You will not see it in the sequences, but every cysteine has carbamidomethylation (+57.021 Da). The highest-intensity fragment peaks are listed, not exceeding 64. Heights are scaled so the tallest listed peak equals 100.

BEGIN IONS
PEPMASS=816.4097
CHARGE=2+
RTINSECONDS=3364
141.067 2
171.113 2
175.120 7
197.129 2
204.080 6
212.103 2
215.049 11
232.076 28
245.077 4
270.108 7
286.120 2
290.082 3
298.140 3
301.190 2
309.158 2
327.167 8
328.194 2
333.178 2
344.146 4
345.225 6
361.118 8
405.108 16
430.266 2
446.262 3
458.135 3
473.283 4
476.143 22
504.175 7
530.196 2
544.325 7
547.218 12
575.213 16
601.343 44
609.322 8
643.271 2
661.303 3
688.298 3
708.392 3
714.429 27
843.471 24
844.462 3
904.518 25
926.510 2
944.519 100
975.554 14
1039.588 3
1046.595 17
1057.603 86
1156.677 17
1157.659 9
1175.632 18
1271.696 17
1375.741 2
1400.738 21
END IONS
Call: ACEDVITEIGAQGLR
Match probability: 99%
Other candidates: none
Share of listed intensity explained: 76%
Protein: GatB/Yqey domain protein (BruAb1_1477, Q57C29)
Location: 105-119
Organism: Brucella abortus
Order not shown by the fragments: A1-C2, G13-L14
Fragment matches:
m/z 944.519: y9
m/z 1057.603: y10
m/z 601.343: y6
m/z 232.076: b2
m/z 714.429: y7
m/z 843.471: y8
m/z 476.143: b4
m/z 1400.738: y13
m/z 1156.677: y11
m/z 1271.696: y12
m/z 405.108: internal CED
m/z 575.213: b5
m/z 547.218: a5
m/z 361.118: b3
m/z 504.175: internal CEDV
m/z 544.325: y5
m/z 175.120: y1
m/z 345.225: y3
m/z 204.080: a2
m/z 473.283: y4
m/z 344.146: internal EDV
m/z 245.077: internal ED
m/z 688.298: b6
m/z 290.082: internal CE
m/z 1039.588: y10-H2O
m/z 458.135: b4-H2O
m/z 926.510: y9-H2O
m/z 328.194: y3-NH3
Likely interfering peptide: IGSSLEAAPVVYIADK (2+, m/z 816.95): b2 171.113, y3 333.178, y4 446.262, y5 609.322, y6 708.392, y8 904.518, y9 975.554, y10 1046.595, y11 1175.632, y13 1375.741

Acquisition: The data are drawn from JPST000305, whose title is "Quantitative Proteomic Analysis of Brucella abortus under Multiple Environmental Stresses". The origin of the sample is Brucella abortus. Conditions of this sample: strain: 104-M; material: cells. The protease used was trypsin. Instrument = Q Exactive.